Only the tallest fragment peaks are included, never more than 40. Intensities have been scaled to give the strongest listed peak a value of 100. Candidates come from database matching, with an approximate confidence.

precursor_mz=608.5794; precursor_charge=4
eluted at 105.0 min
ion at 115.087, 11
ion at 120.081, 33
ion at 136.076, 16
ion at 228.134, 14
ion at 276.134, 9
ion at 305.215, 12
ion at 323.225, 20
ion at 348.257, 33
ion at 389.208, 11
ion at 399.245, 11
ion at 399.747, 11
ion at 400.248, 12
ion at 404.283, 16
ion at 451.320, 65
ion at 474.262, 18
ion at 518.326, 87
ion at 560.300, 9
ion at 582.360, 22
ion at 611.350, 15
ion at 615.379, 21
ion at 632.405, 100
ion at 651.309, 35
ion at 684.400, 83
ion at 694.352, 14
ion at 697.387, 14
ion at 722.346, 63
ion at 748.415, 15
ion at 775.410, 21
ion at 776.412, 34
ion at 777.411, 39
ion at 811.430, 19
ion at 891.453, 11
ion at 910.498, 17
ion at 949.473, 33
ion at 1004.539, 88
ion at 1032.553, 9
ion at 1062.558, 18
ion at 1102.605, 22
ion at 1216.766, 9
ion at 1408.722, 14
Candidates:
#1 [TMTpro]-EC[Carbamidomethyl]GALGGLFQAIVNDMK[TMTpro]: 0.99
PTMs: a TMTpro tag on the N-terminus, carbamidomethylation on C2 and a TMTpro tag on K17; Formula: C94[13C]14H177N23[15N]4O31S2; Calculated monoisotopic mass: 2430.2896 Da; Precursor error: -0.5 ppm; Intensity explained: 34%; Backbone bonds with an ion: 10 of 16; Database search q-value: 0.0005; Protein: MTSS I-BAR domain containing 2 (Mtss2, D4A3S6); Precursor neutral mass: 2430.288 Da
Fragment ions: 120.08 [imm(F)] | 228.13 [int(LGG)] | 305.22 [cleaved tag] | 451.32 [y1] | 582.36 [y2] | 651.31 [b3] | 694.35 [a4] | 697.39 [y3] | 722.35 [b4] | 811.43 [y4] | 910.50 [y5] | 949.47 [b7] | 1062.56 [b8] | 1408.72 [b11]

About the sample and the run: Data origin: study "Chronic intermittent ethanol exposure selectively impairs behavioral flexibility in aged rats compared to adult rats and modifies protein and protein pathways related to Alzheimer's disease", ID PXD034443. In terms of species, the sample is from Rattus norvegicus. Sample details: material: hippocampus; time: young adult (8 weeks old at start); tmt mix: ethanol gavage and water gavage rats; fraction: 13. Enzyme: trypsin. Instrument for these spectra: Q Exactive HF.